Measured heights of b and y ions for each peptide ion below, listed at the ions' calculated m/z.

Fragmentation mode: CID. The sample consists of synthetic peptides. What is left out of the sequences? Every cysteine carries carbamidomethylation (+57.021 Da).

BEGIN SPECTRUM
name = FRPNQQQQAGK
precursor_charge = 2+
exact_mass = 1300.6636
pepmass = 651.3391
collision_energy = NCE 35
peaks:
204.134/4 (y2),
275.171/15 (y3),
304.177/48 (b2),
386.198/22 (b6++),
403.230/7 (y4),
450.228/15 (b7++),
451.228/11 (y8++),
499.754/26 (y9++),
514.257/26 (b8++),
515.273/11 (b4),
549.776/22 (b9++),
578.286/33 (b10++),
643.331/41 (b5),
659.347/7 (y6),
771.390/52 (b6),
899.448/44 (b7),
998.501/100 (y9),
1027.507/56 (b8),
1098.544/41 (b9),
1155.565/37 (b10)
END SPECTRUM

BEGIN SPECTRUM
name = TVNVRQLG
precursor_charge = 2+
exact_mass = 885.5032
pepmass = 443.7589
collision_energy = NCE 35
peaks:
189.123/3 (y2),
201.123/29 (b2),
315.166/5 (b3),
317.182/2 (y3),
343.701/7 (y6++),
349.701/3 (b6++),
393.235/9 (y7++),
406.243/46 (b7++),
414.235/6 (b4),
473.283/13 (y4),
570.336/4 (b5),
572.352/9 (y5),
686.394/100 (y6),
698.394/8 (b6)
END SPECTRUM

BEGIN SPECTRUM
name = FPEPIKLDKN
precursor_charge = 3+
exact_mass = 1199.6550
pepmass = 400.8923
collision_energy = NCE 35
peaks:
245.128/5 (b2),
261.156/1 (y2),
309.184/2 (y5++),
374.171/3 (b3),
376.183/2 (y3),
414.253/11 (y7++),
470.761/10 (b8++),
478.774/6 (y8++),
489.267/4 (y4),
527.301/100 (y9++),
534.808/3 (b9++),
584.308/3 (b5),
617.362/1 (y5),
827.499/6 (y7)
END SPECTRUM

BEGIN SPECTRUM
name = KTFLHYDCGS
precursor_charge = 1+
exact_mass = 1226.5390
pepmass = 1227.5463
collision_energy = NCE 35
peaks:
490.302/6 (b4),
601.192/9 (y5),
627.361/68 (b5),
738.251/100 (y6),
790.425/47 (b6),
851.335/26 (y7),
905.452/76 (b7),
998.404/15 (y8),
1065.482/15 (b8),
1099.451/21 (y9),
1122.504/15 (b9)
END SPECTRUM

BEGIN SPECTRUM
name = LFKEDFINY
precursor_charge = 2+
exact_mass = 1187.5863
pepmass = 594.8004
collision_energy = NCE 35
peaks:
182.081/11 (y1),
261.160/20 (b2),
296.124/50 (y2),
389.255/4 (b3),
409.208/11 (y3),
447.242/6 (b7++),
504.263/34 (b8++),
518.297/6 (b4),
538.258/2 (y8++),
556.277/15 (y4),
633.324/31 (b5),
671.304/2 (y5),
780.393/25 (b6),
800.346/9 (y6),
893.477/100 (b7),
928.441/45 (y7),
1007.520/41 (b8),
1075.510/5 (y8)
END SPECTRUM

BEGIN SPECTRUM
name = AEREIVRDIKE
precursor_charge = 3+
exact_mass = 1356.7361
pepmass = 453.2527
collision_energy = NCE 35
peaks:
148.060/5 (y1),
276.155/2 (y2),
389.239/11 (y3),
427.746/5 (b7++),
436.764/5 (y7++),
485.259/100 (b8++),
541.801/10 (b9++),
599.315/1 (b5),
605.849/54 (b10++)
END SPECTRUM

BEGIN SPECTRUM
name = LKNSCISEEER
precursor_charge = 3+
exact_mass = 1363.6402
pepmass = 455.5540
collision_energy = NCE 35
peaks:
175.119/3 (y1),
217.106/5 (y3++),
242.186/6 (b2),
302.150/12 (b5++),
304.162/14 (y2),
325.143/28 (y5++),
356.229/9 (b3),
358.692/32 (b6++),
381.685/12 (y6++),
402.208/13 (b7++),
433.204/26 (y3),
443.261/31 (b4),
461.700/2 (y7++),
466.729/3 (b8++),
505.216/1 (y8++),
531.250/4 (b9++),
562.247/55 (y4),
595.772/11 (b10++),
603.292/25 (b5),
626.285/18 (y10++),
649.279/100 (y5),
716.376/23 (b6),
762.363/7 (y6),
803.408/3 (b7)
END SPECTRUM

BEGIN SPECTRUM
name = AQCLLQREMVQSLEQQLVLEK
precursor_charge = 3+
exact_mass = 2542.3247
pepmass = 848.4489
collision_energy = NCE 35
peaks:
276.155/5 (y2),
360.134/2 (b3),
389.239/26 (y3),
429.258/2 (y7++),
435.734/2 (b7++),
473.218/1 (b4),
488.308/23 (y4),
493.779/2 (y8++),
500.256/2 (b8++),
550.322/3 (y9++),
565.776/9 (b9++),
586.302/5 (b5),
593.838/5 (y10++),
601.392/14 (y5),
615.310/11 (b10++),
657.867/9 (y11++),
679.339/24 (b11++),
707.401/7 (y12++),
714.360/14 (b6),
722.855/24 (b12++),
729.451/25 (y6),
772.921/7 (y13++),
779.397/23 (b13++),
837.443/16 (y14++),
857.509/8 (y7),
870.461/3 (b7),
907.948/9 (b15++),
915.493/6 (y15++),
971.977/13 (b16++),
979.522/5 (y16++),
986.552/48 (y8),
999.504/7 (b8),
1028.519/57 (b17++),
1036.064/3 (y17++),
1078.054/100 (b18++),
1092.606/6 (y18++),
1099.636/11 (y9),
1130.545/7 (b9),
1134.596/31 (b19++),
1172.622/16 (y19++),
1186.668/14 (y10),
1199.117/61 (b20++),
1229.613/14 (b10),
1314.726/7 (y11),
1357.672/4 (b11),
1413.795/2 (y12),
1557.788/1 (b13)
END SPECTRUM

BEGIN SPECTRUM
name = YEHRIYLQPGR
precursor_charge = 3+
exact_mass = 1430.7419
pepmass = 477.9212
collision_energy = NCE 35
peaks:
165.100/1 (y3++),
175.119/2 (y1),
232.140/3 (y2),
285.672/1 (y5++),
293.113/7 (b2),
329.193/23 (y3),
350.182/6 (b5++),
367.203/1 (y6++),
423.745/3 (y7++),
430.172/5 (b3),
431.714/16 (b6++),
457.252/11 (y4),
488.256/8 (b7++),
501.796/13 (y8++),
552.285/16 (b8++),
570.336/100 (y5),
586.273/6 (b4),
629.322/2 (b10++),
634.847/8 (y10++),
699.357/3 (b5),
733.399/3 (y6),
862.421/2 (b6),
975.505/2 (b7)
END SPECTRUM

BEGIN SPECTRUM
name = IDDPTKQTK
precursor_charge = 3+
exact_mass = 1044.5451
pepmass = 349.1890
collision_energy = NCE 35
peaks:
229.118/7 (b2),
344.145/11 (b3),
409.224/16 (y7++),
466.738/100 (y8++),
504.314/2 (y4),
605.362/3 (y5)
END SPECTRUM

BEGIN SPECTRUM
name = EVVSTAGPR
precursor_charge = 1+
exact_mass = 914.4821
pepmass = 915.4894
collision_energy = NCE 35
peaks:
272.172/3 (y2),
328.187/3 (b3),
329.193/10 (y3),
400.230/16 (y4),
415.219/1 (b4),
501.278/12 (y5),
587.304/4 (b6),
588.310/11 (y6),
644.325/3 (b7),
687.378/8 (y7),
786.447/100 (y8)
END SPECTRUM

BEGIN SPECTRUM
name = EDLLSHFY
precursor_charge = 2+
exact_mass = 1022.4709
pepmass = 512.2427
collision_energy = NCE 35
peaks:
182.081/11 (y1),
245.077/4 (b2),
329.150/5 (y2),
333.666/1 (y5++),
358.161/4 (b3),
390.208/8 (y6++),
421.706/7 (b7++),
447.721/3 (y7++),
466.208/14 (y3),
471.245/5 (b4),
553.241/100 (y4),
558.277/1 (b5),
666.325/28 (y5),
695.336/2 (b6),
779.409/9 (y6),
842.404/6 (b7)
END SPECTRUM

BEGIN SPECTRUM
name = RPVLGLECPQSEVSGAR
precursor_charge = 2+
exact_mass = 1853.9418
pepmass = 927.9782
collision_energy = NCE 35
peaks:
303.178/6 (y3),
353.230/3 (b3),
390.210/7 (y4),
466.314/4 (b4),
489.278/39 (y5),
511.776/1 (b9++),
523.335/7 (b5),
575.805/1 (b10++),
610.272/6 (y11++),
618.321/6 (y6),
619.322/8 (b11++),
636.419/11 (b6),
666.814/4 (y12++),
683.843/3 (b12++),
705.353/10 (y7),
733.377/3 (b13++),
751.867/4 (y14++),
765.462/82 (b7),
801.401/3 (y15++),
805.404/6 (b15++),
833.411/1 (y8),
840.922/7 (b16++),
849.928/6 (y16++),
930.464/8 (y9),
1022.545/3 (b9),
1090.495/100 (y10),
1150.604/18 (b10),
1219.537/20 (y11),
1237.636/10 (b11),
1332.621/11 (y12),
1366.678/54 (b12),
1389.643/23 (y13),
1465.747/18 (b13),
1502.727/17 (y14),
1552.779/6 (b14),
1601.795/14 (y15),
1609.800/4 (b15),
1680.837/25 (b16),
1698.848/44 (y16)
END SPECTRUM

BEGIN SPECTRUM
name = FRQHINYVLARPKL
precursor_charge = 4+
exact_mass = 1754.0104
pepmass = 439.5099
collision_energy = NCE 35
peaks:
228.131/4 (b5+++),
233.162/2 (y6+++),
257.179/60 (y4++),
266.145/1 (b6+++),
285.151/16 (b4++),
292.698/10 (y5++),
304.177/3 (b2),
341.693/29 (b5++),
349.240/10 (y6++),
358.554/1 (y9+++),
391.217/4 (b9+++),
396.248/12 (y10+++),
398.774/45 (y7++),
414.896/1 (b10+++),
432.235/2 (b3),
466.930/5 (b11+++),
480.305/81 (y8++),
484.621/1 (y12+++),
499.281/2 (b12+++),
513.351/100 (y4),
529.780/81 (b8++),
536.655/3 (y13+++),
537.327/70 (y9++),
569.294/77 (b4),
584.388/26 (y5),
586.322/41 (b9++),
593.869/11 (y10++),
621.841/19 (b10++),
682.378/3 (b5),
697.472/30 (y6),
699.891/2 (b11++),
796.540/12 (y7),
959.604/2 (y8),
1058.553/1 (b8)
END SPECTRUM